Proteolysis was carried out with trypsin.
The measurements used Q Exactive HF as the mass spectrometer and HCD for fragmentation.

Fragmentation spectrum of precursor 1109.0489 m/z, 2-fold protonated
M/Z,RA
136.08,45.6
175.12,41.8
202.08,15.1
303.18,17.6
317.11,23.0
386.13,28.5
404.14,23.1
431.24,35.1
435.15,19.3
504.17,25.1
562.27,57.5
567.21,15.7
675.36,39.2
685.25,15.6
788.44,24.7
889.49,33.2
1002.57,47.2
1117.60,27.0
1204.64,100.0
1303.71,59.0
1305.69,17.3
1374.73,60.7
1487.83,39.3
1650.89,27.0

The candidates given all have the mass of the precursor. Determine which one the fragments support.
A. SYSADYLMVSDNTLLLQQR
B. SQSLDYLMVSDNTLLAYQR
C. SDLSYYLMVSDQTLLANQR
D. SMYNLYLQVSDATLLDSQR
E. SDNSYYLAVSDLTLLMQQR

E, i.e. SDNSYYLAVSDLTLLMQQR. b and y ions with a match: 3 for A, 2 for B, 2 for C, 3 for D and 17 for E.

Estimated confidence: very high, 99%
Identified fragments: 136.08: immonium Y | 175.12: y_1 | 202.08: internal NS | 303.18: y_2 | 317.11: b_3 | 386.13: b_4-H2O | 404.14: b_4 | 431.24: y_3 | 562.27: y_4 | 567.21: b_5 | 675.36: y_5 | 788.44: y_6 | 889.49: y_7 | 1002.57: y_8 | 1117.60: y_9 | 1204.64: y_10 | 1303.71: y_11 | 1374.73: y_12 | 1487.83: y_13 | 1650.89: y_14